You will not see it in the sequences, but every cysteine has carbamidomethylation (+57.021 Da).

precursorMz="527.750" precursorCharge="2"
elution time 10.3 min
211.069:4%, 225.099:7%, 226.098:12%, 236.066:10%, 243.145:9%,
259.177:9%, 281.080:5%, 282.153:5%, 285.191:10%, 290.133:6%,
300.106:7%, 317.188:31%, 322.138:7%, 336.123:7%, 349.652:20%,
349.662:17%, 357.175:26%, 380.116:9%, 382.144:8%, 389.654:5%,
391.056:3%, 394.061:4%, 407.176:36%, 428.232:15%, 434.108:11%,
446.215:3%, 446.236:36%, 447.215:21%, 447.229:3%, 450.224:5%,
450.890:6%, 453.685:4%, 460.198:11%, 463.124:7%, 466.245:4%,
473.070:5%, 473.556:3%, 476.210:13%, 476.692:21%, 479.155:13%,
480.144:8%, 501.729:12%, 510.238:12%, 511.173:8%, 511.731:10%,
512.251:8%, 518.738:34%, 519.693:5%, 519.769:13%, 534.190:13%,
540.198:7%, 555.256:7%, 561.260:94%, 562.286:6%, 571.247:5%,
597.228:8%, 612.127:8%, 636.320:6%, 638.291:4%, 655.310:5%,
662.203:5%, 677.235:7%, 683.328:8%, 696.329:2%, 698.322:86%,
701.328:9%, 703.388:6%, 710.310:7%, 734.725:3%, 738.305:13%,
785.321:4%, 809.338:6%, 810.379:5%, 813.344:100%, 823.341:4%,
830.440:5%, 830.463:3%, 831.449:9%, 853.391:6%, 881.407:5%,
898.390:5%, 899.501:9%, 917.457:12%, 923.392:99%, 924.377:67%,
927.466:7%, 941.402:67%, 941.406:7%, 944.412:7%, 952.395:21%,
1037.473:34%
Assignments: y3+ 317.188; y4+ 446.236; y5+ 561.260; y6+ 698.322; y6++ 349.662; y7+ 813.344; y7++ 407.176; y8+ 941.406; b3+ 357.175; b6+ 738.305; b7+ 809.338; y8-H2O+ 923.392; y8-NH3+ 924.377; a6+ 710.310; prec-H2O++ 518.738
ID: LQDHDEAAR
Confidence: very high
Modified residues: none; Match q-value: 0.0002; Species: Caulobacter vibrioides; Stretches of unproven order: A8-R9

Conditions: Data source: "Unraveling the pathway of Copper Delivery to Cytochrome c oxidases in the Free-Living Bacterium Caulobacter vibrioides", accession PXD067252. The analysed material came from Caulobacter vibrioides NA1000. Sample details: strain: NA1000; material: whole cells. The protease here was trypsin. The measurements were made on timsTOF Pro.